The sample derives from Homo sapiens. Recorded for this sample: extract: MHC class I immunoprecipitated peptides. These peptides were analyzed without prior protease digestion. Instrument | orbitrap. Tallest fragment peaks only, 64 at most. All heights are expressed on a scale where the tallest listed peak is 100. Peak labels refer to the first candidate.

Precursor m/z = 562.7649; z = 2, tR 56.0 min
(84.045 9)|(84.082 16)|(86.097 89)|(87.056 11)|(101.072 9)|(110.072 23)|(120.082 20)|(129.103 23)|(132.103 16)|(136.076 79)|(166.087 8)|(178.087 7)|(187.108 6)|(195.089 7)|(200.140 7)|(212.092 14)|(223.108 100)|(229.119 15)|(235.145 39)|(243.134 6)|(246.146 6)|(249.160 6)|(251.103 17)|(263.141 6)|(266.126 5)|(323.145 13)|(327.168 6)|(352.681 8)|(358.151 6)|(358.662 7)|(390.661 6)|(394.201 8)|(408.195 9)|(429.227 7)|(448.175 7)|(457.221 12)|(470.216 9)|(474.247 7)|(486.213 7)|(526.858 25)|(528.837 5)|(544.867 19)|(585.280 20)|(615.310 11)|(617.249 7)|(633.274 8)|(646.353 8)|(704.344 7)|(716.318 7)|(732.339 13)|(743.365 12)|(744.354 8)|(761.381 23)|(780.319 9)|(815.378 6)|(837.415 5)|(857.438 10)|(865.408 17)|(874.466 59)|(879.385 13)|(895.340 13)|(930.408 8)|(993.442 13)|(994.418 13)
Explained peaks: 132.103: y1 +L, 246.146: y2 +N, 263.141: b2 +VY, 457.221: b4 +GH, 585.280: b5 +Q, 879.385: b7 +FM(ox), 229.119: y2-NH3, 235.145: a2, 429.227: a4, 323.145: GHQ internal, 358.151: YGH internal, 470.216: GHQF internal, 486.213: YGHQ internal, 84.045: immonium Q-NH3, 86.097: immonium L/I, 87.056: immonium N, 101.072: immonium Q, 110.072: immonium H, 120.082: immonium F, 136.076: immonium Y
Peptide call: VYGHQFM(ox)NL
How sure: very strong, 99%
Molecular formula: C51H73N13O14S; Calculated monoisotopic mass: 1123.5121 Da; Matched intensity: 41%; Bonds covered: 5 of 8; Protein match: Protein MMS22-like (MMS22L, Q6ZRQ5); Position in protein: 236-244; Species: Homo sapiens; Measured neutral mass: 1123.515 Da; Stretches of unproven order: V1-Y2, G3-H4, F6-M7